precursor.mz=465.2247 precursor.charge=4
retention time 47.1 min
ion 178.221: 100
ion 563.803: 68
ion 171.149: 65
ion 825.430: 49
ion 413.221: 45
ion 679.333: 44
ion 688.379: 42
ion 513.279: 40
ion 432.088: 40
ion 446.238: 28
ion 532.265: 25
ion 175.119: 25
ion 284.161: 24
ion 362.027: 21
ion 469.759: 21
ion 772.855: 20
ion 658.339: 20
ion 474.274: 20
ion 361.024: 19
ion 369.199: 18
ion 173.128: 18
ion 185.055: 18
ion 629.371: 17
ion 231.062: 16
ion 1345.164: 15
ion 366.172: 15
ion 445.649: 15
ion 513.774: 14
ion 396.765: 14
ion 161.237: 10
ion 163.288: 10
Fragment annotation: y1 = 175.119; y4 = 446.238; y5 = 688.379; y6 = 825.430; y6^2 = 413.221; y7^2 = 469.759; y8^2 = 513.279; y9^2 = 563.803; y13^2 = 772.855; a2 = 171.149; DD internal = 231.062
Call: VVDDDGMTSLHK[+114.0429]AAER
Match confidence: almost certain
Mods: a diglycine remnant of ubiquitin on K12
Intensity explained: 47%
Protein match: Ankyrin repeat domain-containing protein 39 (ANKRD39, Q53RE8)
Location: 125-140

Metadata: The sample material stems from Homo sapiens. Recorded for this sample: strain: HEK293T; material: cells; genotype: mysterin RING finger mutant (H4014N) overexpression; extract: K-ε-GG ubiquitin remnant peptide enrichment. Proteolytic enzyme: trypsin. Run on Orbitrap Fusion Lumos, fragmented with HCD.